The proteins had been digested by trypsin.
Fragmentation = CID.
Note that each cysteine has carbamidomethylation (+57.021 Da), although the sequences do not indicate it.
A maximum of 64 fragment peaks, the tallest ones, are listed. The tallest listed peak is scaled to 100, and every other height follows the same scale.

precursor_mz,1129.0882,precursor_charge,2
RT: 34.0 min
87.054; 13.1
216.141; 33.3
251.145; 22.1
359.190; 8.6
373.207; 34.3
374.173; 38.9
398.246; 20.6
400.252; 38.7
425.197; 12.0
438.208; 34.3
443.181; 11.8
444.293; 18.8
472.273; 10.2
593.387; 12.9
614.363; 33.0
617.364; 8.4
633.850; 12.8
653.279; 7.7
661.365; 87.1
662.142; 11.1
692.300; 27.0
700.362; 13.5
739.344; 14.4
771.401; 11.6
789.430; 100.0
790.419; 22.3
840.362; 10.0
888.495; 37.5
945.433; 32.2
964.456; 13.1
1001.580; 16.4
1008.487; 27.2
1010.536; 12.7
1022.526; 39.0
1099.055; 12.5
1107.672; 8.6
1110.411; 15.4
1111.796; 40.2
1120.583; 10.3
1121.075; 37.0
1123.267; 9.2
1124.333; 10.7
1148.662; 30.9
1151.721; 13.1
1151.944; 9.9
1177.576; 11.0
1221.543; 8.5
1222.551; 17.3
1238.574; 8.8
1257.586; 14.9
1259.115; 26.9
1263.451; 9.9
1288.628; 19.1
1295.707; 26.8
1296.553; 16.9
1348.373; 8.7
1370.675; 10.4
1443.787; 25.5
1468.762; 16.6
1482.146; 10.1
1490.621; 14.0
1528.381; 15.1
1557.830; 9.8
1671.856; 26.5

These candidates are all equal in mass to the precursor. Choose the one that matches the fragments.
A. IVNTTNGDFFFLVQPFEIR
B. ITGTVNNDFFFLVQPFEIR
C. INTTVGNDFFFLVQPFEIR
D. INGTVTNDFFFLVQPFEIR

B, that is, ITGTVNNDFFFLVQPFEIR.

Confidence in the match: 99%
Peak labels: imm N = 87.054, b4 = 373.207, int PFE = 374.173, b5 = 472.273, y5 = 661.365, b7 = 700.362, y6-H2O = 771.401, y6 = 789.430, y7 = 888.495, b9-NH3 = 945.433, y8 = 1001.580, parent-NH3^2 = 1120.583, y9 = 1148.662, b11-H2O = 1238.574, y10 = 1295.707, b13 = 1468.762, y12 = 1557.830, y13 = 1671.856